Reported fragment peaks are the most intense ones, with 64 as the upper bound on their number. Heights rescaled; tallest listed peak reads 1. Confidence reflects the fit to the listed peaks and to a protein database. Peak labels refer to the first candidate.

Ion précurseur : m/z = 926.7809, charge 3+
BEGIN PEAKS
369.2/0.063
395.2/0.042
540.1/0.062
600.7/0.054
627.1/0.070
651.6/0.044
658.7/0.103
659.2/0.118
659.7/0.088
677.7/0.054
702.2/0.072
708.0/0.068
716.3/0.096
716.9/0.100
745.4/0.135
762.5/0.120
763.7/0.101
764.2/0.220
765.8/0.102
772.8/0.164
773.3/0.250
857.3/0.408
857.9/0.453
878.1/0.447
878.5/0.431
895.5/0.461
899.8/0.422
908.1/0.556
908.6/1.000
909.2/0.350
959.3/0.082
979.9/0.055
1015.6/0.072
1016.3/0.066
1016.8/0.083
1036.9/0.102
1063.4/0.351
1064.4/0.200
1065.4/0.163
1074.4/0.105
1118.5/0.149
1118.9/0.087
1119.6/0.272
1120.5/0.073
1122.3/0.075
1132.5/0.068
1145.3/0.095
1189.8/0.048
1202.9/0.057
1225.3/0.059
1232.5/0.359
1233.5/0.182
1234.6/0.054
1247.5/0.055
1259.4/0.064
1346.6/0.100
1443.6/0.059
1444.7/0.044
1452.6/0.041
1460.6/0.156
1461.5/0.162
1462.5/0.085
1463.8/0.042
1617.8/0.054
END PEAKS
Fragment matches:
745.4: y7
1118.5: y11
1232.5: y12 +N
1460.6: y14 +DI
857.9: y17(2+) +PGV
1118.9: y21(2+)
540.1: b5
1063.4: b9
658.7: b12(2+) +PGV
716.3: b13(2+) +D
773.3: b14(2+) +I
959.3: b18(2+)
1016.8: b19(2+) +D
1145.3: b22(2+) +GTV
1202.9: b23(2+) +D
1443.6: y14-NH3
1132.5: a10
764.2: b14-NH3(2+) or b14-H2O(2+)
1064.4: b9 iso1
1233.5: y12 iso1
1444.7: y14-NH3 iso1
1461.5: y14 iso1
Putative peptide: GNRPDFTM(ox)QPGVDINGNSDGTVDILK with an M+2 precursor - 60%; alternatively GNRPDFTM(ox)QPGVDIN(deam)GNSDGTVDILK with an M+1 precursor - 35%
The 1 Da shift has two readings: isotope or deamidation.
Source protein: General transcription and DNA repair factor IIH subunit TFB1 (TFB1, P32776) | Organism: Saccharomyces cerevisiae | Observed mass: 2777.321 Da (M+2 peak)

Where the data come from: Taxonomy: Saccharomyces cerevisiae. Sample details: material: Rad3-protein A immunoprecipitate (TFIIH) from whole-cell extract; medium: CSM minus leucine; extract: IgG pull-down, TEV elution, trypsin digest. The proteins were cleaved with trypsin. MS instrument: Orbitrap Eclipse. MS2 resolution: low (0.5 m/z tolerance).